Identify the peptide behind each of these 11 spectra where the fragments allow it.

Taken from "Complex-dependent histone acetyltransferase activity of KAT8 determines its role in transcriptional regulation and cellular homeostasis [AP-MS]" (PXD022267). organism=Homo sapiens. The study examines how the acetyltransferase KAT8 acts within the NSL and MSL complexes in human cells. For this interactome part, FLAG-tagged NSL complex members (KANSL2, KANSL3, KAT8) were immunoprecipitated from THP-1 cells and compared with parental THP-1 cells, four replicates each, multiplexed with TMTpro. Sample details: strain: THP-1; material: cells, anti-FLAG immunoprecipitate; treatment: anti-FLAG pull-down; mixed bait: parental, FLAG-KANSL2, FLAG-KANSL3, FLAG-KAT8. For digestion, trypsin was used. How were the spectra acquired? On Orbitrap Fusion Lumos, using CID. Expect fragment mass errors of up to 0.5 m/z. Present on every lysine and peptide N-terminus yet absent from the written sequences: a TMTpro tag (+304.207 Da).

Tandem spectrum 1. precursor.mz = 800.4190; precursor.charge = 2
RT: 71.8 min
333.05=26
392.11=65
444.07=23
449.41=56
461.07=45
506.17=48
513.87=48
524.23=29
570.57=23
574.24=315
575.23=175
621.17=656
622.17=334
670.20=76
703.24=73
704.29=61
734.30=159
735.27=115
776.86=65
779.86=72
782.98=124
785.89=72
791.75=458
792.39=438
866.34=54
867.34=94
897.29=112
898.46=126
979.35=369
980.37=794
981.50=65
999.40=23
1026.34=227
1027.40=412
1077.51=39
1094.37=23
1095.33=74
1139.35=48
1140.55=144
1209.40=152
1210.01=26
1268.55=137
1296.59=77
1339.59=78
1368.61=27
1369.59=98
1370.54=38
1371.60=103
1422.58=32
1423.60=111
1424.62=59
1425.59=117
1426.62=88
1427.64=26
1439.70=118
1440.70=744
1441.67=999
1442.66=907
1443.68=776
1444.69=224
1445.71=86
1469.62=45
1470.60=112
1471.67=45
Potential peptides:
#1 SNDLYELQASR | 0.99
Matched intensity: 33% | Measured neutral mass: 1598.823 Da | Specificity: one end was not made by the enzyme
Assigned peaks:
333.05 y3
461.07 y4
574.24 y5
703.24 y6
866.34 y7
979.35 y8
1094.37 y9
392.11 b1
506.17 b2
621.17 b3
734.30 b4
897.29 b5
1026.34 b6
1139.35 b7
1425.59 b10
444.07 y4-NH3
1077.51 y9-NH3
791.75 prec-H2O++
792.39 prec-NH3++
622.17 b3 isotope
1426.62 b10 isotope

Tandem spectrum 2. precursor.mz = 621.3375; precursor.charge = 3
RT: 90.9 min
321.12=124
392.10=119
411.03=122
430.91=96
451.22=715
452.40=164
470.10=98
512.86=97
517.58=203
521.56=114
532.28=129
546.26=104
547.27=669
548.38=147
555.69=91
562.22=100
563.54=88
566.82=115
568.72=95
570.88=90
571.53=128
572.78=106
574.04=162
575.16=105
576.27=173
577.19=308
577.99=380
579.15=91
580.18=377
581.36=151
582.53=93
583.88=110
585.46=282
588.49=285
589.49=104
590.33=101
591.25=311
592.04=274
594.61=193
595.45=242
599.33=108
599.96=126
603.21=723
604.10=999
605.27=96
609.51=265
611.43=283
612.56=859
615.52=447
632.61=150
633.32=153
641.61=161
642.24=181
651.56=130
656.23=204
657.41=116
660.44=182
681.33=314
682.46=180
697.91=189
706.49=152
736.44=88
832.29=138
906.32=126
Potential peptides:
#1 SC[Trioxidation]LLHQFTEK | 0.90
Matched intensity: 38% | Measured neutral mass: 1860.991 Da
Assigned peaks:
451.22 y1
580.18 y2
681.33 y3
547.27 y6++
604.10 y7++
660.44 y8++
392.10 b1
656.23 b3
906.32 b5
591.25 b7++
706.49 b9++
615.52 prec-H2O+++
452.40 y1 isotope
581.36 y2 isotope
657.41 b3 isotope
682.46 y3 isotope

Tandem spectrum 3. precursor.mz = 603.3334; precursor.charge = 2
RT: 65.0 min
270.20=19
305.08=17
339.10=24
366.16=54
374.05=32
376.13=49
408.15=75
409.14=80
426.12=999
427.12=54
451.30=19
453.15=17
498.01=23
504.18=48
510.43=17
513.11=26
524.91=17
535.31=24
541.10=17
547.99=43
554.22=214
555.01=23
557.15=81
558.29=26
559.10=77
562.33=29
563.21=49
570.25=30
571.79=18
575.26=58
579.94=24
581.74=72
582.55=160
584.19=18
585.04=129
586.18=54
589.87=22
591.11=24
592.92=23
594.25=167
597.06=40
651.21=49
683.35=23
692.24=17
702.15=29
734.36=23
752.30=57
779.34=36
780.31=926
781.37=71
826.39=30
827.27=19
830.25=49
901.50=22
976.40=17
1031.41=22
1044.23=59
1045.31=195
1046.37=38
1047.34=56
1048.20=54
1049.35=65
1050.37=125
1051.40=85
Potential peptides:
#1 AQFEPPGR | 0.98
Matched intensity: 50% | Measured neutral mass: 1204.652 Da | Specificity: one end was not made by the enzyme
Assigned peaks:
426.12 y4
702.15 y6
830.25 y7
376.13 b1
504.18 b2
651.21 b3
780.31 b4
1031.41 b7
409.14 y4-NH3
594.25 prec-H2O++
427.12 y4 isotope
781.37 b4 isotope

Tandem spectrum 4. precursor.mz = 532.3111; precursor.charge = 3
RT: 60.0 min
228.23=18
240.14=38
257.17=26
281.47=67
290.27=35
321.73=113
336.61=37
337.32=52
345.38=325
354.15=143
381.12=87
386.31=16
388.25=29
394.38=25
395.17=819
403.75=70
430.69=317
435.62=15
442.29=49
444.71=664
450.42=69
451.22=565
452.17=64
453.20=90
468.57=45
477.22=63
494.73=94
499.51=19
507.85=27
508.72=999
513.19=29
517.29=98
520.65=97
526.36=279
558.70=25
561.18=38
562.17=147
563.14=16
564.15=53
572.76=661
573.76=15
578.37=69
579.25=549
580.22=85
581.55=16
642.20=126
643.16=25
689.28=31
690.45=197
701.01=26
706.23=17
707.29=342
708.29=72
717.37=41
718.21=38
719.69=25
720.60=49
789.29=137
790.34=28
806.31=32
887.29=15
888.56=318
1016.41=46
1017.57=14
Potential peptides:
#1 HAEFVQQK | 0.99
Matched intensity: 71% | Measured neutral mass: 1593.911 Da | Specificity: one end was not made by the enzyme
Assigned peaks:
451.22 y1
579.25 y2
290.27 y2++
707.29 y3
354.15 y3++
806.31 y4
403.75 y4++
477.22 y5++
442.29 b1
513.19 b2
257.17 b2++
642.20 b3
321.73 b3++
789.29 b4
395.17 b4++
444.71 b5++
1016.41 b6
508.72 b6++
572.76 b7++
562.17 y2-NH3
689.28 y3-H2O
526.36 prec-H2O+++
452.17 y1 isotope
563.14 y2-NH3 isotope
580.22 y2 isotope
643.16 b3 isotope
708.29 y3 isotope
790.34 b4 isotope
1017.57 b6 isotope

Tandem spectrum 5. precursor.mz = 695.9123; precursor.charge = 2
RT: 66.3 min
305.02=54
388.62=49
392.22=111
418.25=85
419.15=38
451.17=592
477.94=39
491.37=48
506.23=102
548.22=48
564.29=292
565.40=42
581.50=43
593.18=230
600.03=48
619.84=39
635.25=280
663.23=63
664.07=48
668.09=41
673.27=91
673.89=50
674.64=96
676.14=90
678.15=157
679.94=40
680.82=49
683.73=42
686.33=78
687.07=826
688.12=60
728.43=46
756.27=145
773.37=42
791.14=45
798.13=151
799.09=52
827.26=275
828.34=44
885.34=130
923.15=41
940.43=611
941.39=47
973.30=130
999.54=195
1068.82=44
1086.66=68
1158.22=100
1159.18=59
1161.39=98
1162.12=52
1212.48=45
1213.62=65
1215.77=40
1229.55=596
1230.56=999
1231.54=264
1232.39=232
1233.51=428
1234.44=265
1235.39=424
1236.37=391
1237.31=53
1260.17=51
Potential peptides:
#1 SNSYAIK | 0.99
Matched intensity: 40% | Measured neutral mass: 1389.810 Da | Specificity: one end was not made by the enzyme
Assigned peaks:
451.17 y1
564.29 y2
635.25 y3
798.13 y4
885.34 y5
999.54 y6
392.22 b1
506.23 b2
593.18 b3
756.27 b4
827.26 b5
940.43 b6
687.07 prec-H2O++
799.09 y4 isotope
828.34 b5 isotope
941.39 b6 isotope

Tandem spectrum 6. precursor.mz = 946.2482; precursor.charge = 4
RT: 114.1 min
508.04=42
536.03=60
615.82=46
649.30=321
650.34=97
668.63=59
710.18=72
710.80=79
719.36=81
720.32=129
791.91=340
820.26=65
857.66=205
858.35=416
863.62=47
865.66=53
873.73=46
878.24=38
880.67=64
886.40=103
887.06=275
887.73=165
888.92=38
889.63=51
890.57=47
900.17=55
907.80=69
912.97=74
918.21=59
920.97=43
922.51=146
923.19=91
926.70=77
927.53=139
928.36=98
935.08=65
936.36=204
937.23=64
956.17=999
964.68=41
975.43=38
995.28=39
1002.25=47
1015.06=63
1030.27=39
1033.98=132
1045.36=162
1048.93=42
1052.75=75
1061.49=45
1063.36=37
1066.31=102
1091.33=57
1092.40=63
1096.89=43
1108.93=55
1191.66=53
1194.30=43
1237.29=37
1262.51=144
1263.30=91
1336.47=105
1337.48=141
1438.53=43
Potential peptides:
#1 EEGPYEVEVTYDGVPVPGSPFPLEAVAPTK | 0.90
Matched intensity: 42% | Measured neutral mass: 3780.964 Da
Assigned peaks:
649.30 y3
720.32 y4
956.17 y16++
1033.98 y18++
1337.48 y23++
1336.47 b9
719.36 b10++
887.06 b13++
936.36 b14++
858.35 b12++ or y14++
650.34 y3 isotope

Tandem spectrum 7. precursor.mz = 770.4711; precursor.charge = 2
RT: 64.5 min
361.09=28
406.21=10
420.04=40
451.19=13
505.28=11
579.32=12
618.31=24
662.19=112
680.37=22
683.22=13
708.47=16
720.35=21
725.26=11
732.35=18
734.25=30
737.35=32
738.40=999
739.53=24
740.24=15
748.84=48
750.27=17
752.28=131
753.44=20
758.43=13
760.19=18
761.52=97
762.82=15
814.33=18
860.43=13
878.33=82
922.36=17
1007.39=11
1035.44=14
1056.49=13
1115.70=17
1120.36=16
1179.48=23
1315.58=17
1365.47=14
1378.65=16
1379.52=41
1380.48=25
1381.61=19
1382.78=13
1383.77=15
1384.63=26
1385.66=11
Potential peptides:
#1 TVINQTQK | 0.90
Matched intensity: 11% | Measured neutral mass: 1538.928 Da | Specificity: one end was not made by the enzyme
Assigned peaks:
680.37 y3
618.31 b3
662.19 y3-H2O
761.52 prec-H2O++

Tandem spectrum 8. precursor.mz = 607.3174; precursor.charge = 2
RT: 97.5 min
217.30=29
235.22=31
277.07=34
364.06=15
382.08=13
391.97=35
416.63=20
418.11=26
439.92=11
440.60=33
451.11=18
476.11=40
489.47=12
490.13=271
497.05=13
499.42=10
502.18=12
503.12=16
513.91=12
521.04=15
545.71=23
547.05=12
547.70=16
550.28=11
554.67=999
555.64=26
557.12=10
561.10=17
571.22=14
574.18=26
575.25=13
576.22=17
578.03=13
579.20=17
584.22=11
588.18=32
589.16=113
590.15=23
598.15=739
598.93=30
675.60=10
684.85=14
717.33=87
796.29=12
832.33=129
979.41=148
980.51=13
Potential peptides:
#1 LGLEDFES | 0.98
Matched intensity: 36% | Measured neutral mass: 1212.620 Da | Specificity: one end was not made by the enzyme
Assigned peaks:
418.11 b1
588.18 b3
717.33 b4
832.33 b5
979.41 b6
598.15 prec-H2O++
980.51 b6 isotope

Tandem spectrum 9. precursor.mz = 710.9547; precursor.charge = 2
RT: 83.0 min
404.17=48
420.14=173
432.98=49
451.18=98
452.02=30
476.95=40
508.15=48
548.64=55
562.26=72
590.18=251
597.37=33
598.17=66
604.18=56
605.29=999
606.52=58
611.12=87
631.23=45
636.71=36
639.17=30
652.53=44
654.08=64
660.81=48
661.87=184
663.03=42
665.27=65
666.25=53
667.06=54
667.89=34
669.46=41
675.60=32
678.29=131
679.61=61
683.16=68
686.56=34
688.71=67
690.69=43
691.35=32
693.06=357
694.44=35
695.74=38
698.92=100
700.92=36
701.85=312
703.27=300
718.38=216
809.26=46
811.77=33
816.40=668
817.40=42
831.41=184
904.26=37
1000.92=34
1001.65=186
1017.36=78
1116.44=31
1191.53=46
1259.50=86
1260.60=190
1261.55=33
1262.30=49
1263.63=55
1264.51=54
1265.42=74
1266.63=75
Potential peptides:
#1 DGIILPGK | 0.99
Matched intensity: 53% | Measured neutral mass: 1419.895 Da | Specificity: one end was not made by the enzyme
Assigned peaks:
451.18 y1
508.15 y2
605.29 y3
718.38 y4
831.41 y5
1001.65 y7
420.14 b1
590.18 b3
703.27 b4
816.40 b5
562.26 a3
701.85 prec-H2O++
452.02 y1 isotope
817.40 b5 isotope

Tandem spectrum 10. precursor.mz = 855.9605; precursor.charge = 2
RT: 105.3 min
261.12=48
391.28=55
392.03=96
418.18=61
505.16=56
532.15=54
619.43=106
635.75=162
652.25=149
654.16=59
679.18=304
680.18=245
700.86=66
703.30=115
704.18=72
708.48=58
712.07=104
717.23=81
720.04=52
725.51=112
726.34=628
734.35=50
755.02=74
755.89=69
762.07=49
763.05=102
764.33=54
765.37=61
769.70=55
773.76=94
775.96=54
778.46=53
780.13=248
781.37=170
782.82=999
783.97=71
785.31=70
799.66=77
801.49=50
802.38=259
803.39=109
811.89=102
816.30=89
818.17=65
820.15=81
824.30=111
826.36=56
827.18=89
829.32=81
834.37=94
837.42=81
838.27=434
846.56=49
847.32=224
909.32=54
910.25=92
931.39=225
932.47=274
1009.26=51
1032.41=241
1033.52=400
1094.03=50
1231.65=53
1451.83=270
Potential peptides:
#1 LDGLVETPTGYIE | 0.99
Matched intensity: 21% | Measured neutral mass: 1709.906 Da | Specificity: one end was not made by the enzyme
Assigned peaks:
261.12 y2
679.18 y6
780.13 y7
909.32 y8
418.18 b1
703.30 b4
802.38 b5
931.39 b6
1032.41 b7
785.31 b5-NH3
505.16 a2
803.39 b5 isotope

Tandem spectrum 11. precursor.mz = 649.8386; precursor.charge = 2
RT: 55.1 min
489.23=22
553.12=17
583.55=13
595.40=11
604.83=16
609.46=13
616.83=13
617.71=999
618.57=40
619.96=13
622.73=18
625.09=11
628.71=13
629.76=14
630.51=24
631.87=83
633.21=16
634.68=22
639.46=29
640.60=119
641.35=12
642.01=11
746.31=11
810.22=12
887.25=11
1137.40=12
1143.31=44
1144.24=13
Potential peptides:
#1 TM[Oxidation]QELNSR | 0.55
Measured neutral mass: 1297.663 Da
Assigned peaks:
489.23 y4
640.60 prec-H2O++